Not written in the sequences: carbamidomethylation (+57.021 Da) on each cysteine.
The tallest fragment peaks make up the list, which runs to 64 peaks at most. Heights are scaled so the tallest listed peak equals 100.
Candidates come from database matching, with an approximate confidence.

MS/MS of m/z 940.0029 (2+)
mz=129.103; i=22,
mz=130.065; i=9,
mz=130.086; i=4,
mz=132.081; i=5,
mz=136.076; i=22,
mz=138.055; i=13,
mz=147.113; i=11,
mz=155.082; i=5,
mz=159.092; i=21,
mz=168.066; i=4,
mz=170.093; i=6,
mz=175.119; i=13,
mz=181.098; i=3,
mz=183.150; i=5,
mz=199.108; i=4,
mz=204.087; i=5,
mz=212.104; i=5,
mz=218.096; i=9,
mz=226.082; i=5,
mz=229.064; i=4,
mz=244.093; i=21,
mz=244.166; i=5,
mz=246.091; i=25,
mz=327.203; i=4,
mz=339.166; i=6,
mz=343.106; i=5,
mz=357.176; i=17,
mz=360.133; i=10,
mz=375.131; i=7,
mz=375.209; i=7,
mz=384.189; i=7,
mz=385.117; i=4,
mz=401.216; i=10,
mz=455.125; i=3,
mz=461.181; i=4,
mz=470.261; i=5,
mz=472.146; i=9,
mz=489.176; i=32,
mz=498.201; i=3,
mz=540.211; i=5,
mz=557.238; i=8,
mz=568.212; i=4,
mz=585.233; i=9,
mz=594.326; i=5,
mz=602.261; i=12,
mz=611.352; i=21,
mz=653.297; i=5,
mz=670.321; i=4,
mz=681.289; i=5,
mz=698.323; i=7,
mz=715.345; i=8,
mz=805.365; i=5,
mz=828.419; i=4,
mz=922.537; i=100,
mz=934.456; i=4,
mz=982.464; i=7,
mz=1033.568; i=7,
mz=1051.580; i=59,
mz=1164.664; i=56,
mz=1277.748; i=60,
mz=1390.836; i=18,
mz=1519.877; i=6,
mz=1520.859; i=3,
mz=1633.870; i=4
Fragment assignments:
175.12 → y1
181.10 → int PT-H2O
199.11 → int PT
218.10 → a2
226.08 → int NE-H2O
229.06 → b2-NH3
244.09 → int NE
246.09 → b2
339.17 → int NEI-H2O
343.11 → b3-NH3
357.18 → int NEI
360.13 → b3
375.13 → int MNE
384.19 → y3-NH3
401.22 → y3
461.18 → a4
470.26 → int NEIL
472.15 → b4-NH3
489.18 → b4
585.23 → b5-NH3
594.33 → y5-NH3
602.26 → b5
611.35 → y5
698.32 → b6-NH3
715.35 → b6
922.54 → y8
1033.57 → y9-H2O
1051.58 → y9
1164.66 → y10
1277.75 → y11
1390.84 → y12
1519.88 → y13
Leading candidate: NMNEILIEPTLPLPER, 99%
PTMs: none; Elemental formula: C83H139N21O26S; Theoretical neutral mass: 1877.9921 Da; Error: -0.4 ppm; Share of listed intensity explained: 72%; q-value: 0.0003

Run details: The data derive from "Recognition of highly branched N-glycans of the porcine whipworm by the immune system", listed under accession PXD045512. Biological source: Trichuris suis. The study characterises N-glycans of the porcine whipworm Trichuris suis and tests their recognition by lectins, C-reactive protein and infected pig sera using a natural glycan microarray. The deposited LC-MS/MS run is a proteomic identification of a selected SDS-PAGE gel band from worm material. SDS-PAGE band excised, reduced, alkylated, in-gel trypsin digestion; nano-LC on Acclaim PepMap C18 (25 cm) with acetonitrile/formic acid gradient; Q Exactive HF Orbitrap, positive mode, top-10 HCD data-dependent acquisition. The protease here was trypsin.